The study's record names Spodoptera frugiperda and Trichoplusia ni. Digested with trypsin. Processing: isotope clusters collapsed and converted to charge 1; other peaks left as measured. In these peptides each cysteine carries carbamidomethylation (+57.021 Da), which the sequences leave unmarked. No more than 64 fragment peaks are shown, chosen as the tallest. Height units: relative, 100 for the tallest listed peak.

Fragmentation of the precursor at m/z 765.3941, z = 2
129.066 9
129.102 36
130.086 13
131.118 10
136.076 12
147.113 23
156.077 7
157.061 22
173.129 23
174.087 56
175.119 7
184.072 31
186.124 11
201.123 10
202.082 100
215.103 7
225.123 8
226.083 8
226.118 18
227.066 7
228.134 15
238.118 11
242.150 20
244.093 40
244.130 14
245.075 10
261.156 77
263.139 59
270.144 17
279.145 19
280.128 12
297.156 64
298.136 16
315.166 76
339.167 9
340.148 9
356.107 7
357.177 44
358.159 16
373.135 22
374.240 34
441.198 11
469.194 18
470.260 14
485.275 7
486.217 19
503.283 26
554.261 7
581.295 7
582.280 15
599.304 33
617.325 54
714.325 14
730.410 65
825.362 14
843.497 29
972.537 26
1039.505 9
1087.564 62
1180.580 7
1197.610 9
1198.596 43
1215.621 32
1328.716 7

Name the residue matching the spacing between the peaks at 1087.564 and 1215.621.
Gap of 128.057 observed, consistent with residue mass 128.059 for glutamine (Q).

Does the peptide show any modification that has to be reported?
No, none.

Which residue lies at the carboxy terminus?
K (lysine).

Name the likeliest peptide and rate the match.
NSIQDEILNEINK - confident, 99%

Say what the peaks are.
202.082,b2
261.156,y2
315.166,b3
730.410,y6
297.156,b3-H2O
1087.564,y9
174.087,a2
617.325,y5
357.177,internal-IQD
1198.596,y10-NH3
244.093,internal-QD
129.102,y1-H2O
374.240,y3
1215.621,y10
184.072,b2-H2O
843.497,y7
503.283,y4
972.537,y8
147.113,y1
173.129,internal-SI-CO
373.135,internal-QDE
242.150,internal-IQ
486.217,internal-IQDE
358.159,internal-DEI
228.134,internal-LN
470.260,internal-EILN
244.130,y2-NH3
130.086,y1-NH3
201.123,internal-SI
245.075,internal-DE
340.148,internal-DEI-H2O
1197.610,y10-H2O
1328.716,y11
227.066,internal-DE-H2O
485.275,y4-H2O

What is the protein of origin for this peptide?
Nucleoside-triphosphatase THEP1 isoform X1 (LOC126912496, A0A9R0E8W6, Spodoptera frugiperda), residues 174 to 186.

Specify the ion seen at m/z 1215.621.
The peak at m/z 1215.621 is y10: the last 10 residues (QDEILNEINK), charge 1+.